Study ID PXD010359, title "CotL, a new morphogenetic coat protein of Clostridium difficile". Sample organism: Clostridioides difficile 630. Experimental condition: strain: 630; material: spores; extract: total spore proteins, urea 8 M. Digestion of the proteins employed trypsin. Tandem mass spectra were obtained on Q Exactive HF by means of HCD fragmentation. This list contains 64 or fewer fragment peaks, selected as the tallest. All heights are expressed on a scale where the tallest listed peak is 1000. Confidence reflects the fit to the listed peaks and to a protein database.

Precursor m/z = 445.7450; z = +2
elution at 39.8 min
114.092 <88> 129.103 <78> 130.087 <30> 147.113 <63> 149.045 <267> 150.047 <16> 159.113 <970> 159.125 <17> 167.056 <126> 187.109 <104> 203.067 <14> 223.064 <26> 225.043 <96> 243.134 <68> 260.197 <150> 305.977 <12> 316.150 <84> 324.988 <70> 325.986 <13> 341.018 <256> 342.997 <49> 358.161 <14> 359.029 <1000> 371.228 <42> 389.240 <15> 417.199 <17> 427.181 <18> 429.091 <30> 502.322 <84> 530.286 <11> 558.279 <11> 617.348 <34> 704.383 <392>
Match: SVSDLELK
Posterior probability: 99%
PTMs: none | Formula: C38H67N9O15 | Matched intensity: 50% | From protein: Hydrolase (CD630_05770, Q189C2) | Position in protein: 131-138 | Protein's organism: Clostridioides difficile | Observed mass: 889.475 Da | Residues whose order the peaks leave open: S1-V2
Explained peaks:
- 129.103: y1-H2O
- 130.087: y1-NH3
- 147.113: y1
- 159.113: a2
- 187.109: b2
- 203.067: int SD
- 243.134: int LE
- 260.197: y2
- 316.150: int SDL
- 358.161: int DLE
- 371.228: y3-H2O
- 389.240: y3
- 502.322: y4
- 617.348: y5
- 704.383: y6